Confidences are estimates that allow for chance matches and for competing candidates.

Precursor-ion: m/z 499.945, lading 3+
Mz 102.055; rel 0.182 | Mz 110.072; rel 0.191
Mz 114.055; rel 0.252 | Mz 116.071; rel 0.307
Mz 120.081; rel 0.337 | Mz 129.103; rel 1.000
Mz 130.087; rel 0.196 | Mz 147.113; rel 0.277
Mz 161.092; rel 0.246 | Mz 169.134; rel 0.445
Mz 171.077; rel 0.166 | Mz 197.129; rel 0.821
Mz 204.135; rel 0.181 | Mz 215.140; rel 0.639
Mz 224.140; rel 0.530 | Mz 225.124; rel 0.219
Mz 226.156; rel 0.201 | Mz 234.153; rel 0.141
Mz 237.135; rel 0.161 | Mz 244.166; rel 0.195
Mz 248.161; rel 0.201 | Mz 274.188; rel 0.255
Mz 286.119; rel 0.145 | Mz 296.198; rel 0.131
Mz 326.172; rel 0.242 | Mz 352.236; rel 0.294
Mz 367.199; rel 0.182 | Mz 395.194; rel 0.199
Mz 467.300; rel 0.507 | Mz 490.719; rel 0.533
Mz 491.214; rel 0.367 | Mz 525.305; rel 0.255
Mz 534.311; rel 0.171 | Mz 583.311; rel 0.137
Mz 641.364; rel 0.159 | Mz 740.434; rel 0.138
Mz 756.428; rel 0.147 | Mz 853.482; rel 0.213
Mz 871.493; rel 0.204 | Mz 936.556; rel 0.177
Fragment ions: none made
Candidate: unassigned
Measured neutral mass: 1496.813 Da

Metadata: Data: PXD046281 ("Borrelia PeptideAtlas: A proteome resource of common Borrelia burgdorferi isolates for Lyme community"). organism=Borreliella burgdorferi. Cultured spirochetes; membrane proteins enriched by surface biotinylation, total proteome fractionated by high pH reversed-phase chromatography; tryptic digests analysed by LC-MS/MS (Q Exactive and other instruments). Sample conditions: run type: fraction series; strain: B31-5A4; extract: total proteome, high pH reversed-phase fractionation; fraction: fraction 13.